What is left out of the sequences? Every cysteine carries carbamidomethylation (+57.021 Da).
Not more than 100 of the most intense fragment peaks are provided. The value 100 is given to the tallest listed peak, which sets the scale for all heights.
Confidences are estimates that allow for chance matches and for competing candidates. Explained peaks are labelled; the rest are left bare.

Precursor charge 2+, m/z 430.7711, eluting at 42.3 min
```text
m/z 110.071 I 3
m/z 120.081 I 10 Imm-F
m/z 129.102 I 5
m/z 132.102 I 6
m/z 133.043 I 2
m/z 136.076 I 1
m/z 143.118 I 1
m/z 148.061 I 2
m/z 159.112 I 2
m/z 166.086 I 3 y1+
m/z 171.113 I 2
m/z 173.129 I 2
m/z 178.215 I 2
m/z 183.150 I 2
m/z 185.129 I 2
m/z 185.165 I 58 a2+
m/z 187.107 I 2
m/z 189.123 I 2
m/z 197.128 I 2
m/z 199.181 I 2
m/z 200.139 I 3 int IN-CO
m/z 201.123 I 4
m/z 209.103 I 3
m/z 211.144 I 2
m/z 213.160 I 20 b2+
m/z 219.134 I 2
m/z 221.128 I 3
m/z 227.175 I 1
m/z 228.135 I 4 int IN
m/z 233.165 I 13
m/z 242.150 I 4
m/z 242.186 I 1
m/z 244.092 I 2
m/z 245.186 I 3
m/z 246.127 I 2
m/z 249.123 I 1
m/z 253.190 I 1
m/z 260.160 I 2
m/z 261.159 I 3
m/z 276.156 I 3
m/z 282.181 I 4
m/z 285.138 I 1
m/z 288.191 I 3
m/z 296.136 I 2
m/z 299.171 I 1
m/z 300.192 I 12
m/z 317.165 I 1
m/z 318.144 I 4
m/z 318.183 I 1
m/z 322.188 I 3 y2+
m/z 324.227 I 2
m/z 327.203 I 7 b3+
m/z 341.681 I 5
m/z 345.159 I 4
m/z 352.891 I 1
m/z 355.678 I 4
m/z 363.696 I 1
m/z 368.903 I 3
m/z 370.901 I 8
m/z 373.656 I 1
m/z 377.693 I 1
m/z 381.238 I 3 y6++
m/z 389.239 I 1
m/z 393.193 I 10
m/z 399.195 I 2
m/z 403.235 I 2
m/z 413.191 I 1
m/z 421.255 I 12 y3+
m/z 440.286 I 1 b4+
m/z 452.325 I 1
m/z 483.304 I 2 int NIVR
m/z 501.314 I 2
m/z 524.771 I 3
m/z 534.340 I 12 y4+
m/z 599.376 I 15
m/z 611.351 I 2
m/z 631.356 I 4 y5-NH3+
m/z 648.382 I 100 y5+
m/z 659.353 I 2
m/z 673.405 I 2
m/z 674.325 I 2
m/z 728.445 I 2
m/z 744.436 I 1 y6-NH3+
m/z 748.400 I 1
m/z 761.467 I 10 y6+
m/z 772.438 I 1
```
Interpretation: VINIVRF, almost certain
Mods: none
Formula: C41H69N11O9
Theoretical neutral mass: 859.5280 Da
Backbone bonds with an ion: 6 of 6
Order not fixed by the main ion series: none

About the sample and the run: Peptide fragmentation: HCD. The peptides are synthetic standards.